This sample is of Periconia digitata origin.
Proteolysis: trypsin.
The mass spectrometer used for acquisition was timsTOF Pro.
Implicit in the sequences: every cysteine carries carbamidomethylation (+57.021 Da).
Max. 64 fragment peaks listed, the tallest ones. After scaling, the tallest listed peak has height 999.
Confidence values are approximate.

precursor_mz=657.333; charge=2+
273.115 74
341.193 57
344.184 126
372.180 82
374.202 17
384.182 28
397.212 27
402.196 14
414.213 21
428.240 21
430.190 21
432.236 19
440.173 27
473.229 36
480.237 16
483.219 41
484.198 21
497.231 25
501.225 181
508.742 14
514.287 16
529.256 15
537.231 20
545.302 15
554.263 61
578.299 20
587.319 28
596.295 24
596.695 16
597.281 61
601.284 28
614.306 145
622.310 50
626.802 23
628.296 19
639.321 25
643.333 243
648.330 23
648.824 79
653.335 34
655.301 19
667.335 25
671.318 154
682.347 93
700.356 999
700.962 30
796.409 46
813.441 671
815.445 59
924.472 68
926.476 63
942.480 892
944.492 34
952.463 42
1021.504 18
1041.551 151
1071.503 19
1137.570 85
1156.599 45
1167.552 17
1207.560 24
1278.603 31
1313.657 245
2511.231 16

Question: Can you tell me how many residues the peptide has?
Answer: 13 amino acid residues.

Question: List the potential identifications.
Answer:
  ASNVELGPNGVEK, probability 99%

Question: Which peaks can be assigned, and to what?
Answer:
- 432.236: y4
- 643.333: y6
- 700.356: y7
- 813.441: y8
- 942.480: y9
- 1041.551: y10
- 578.299: y11^2
- 273.115: b3
- 372.180: b4
- 501.225: b5
- 614.306: b6
- 1167.552: b12
- 529.256: y5-NH3
- 682.347: y7-H2O
- 796.409: y8-NH3
- 924.472: y9-H2O
- 1137.570: y11-H2O
- 483.219: b5-H2O
- 484.198: b5-NH3
- 596.295: b6-H2O
- 597.281: b6-NH3
- 473.229: a5
- 648.330: prec-H2O^2
- 648.824: prec-NH3^2
- 1313.657: prec
- 430.190: int SNVE
- 497.231: int PNGVE

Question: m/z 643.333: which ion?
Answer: Identity of m/z 643.333: y6 - the last 6 residues (PNGVEK), charge 1+.